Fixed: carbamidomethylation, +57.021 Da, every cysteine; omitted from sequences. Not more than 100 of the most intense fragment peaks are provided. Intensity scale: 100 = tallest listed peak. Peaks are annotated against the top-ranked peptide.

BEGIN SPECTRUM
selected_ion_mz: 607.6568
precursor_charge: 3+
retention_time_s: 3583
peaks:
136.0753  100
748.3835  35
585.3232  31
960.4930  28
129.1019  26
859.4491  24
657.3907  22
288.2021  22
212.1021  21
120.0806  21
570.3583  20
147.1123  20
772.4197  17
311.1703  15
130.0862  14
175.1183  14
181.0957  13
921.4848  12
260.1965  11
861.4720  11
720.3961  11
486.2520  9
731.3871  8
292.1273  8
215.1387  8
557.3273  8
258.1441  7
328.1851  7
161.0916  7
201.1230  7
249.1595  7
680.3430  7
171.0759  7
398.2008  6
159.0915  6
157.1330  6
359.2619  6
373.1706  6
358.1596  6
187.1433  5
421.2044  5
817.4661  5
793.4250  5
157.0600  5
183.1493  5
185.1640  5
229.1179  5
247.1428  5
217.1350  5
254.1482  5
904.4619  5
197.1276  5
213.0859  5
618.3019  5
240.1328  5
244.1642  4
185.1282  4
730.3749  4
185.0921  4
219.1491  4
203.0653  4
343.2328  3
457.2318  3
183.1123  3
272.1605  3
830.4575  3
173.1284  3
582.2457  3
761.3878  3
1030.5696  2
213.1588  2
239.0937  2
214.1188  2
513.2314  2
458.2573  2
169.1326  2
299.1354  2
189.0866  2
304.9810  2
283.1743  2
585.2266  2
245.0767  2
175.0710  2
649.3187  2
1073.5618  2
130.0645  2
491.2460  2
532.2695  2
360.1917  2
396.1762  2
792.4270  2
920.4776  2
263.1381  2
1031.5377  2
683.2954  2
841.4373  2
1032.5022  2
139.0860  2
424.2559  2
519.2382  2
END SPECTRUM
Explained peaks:
* 129.1019 = y1-H2O
* 130.0862 = y1-NH3
* 136.0753 = imm. Y
* 147.1123 = y1
* 161.0916 = int(TS-CO)
* 171.0759 = int(TS-H2O)
* 175.0710 = int(SD-CO)
* 185.0921 = int(SP)
* 185.1640 = int(LV-CO)
* 187.1433 = int(LT-CO)
* 189.0866 = int(TS)
* 197.1276 = int(LT-H2O)
* 201.1230 = int(DL-CO)
* 203.0653 = int(SD)
* 212.1021 = int(PN)
* 213.1588 = int(LV)
* 214.1188 = int(NV)
* 215.1387 = int(LT)
* 229.1179 = int(DL)
* 240.1328 = b2-H2O
* 245.0767 = int(ED)
* 258.1441 = b2
* 260.1965 = y2
* 263.1381 = int(VY)
* 299.1354 = int(SPN)
* 311.1703 = int(PNV)
* 328.1851 = int(DLV)
* 358.1596 = int(EDL)
* 359.2619 = y3
* 373.1706 = b3
* 398.2008 = int(SPNV)
* 424.2559 = int(PNVL)
* 458.2573 = a4
* 486.2520 = b4
* 491.2460 = int(DLVY)
* 557.3273 = a5
* 570.3583 = y5
* 585.3232 = b5
* 657.3907 = y6
* 730.3749 = b6-H2O
* 748.3835 = b6
* 772.4197 = y7
* 841.4373 = y8-H2O
* 859.4491 = y8
* 861.4720 = b7
* 960.4930 = y9
* 1031.5377 = b9-H2O
Likeliest peptide: KEDLVYLTSDSPNVLK 99%
Monoisotopic mass: 1819.9567 Da | Backbone bonds with an ion: 13 of 15 | Species: Mus musculus | Observed mass: 1819.949 Da | Order not shown by the fragments: K1-E2, P12-N13

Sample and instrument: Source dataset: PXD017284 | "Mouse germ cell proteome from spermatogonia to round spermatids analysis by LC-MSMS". Source species: Mus musculus. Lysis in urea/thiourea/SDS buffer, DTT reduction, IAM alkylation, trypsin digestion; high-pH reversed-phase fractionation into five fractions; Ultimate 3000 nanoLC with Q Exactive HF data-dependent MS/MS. Conditions of this sample: material: male germ cells; fraction: fraction 2. The protein sample was treated with trypsin for digestion. How were the spectra acquired? On Q Exactive HF, using HCD.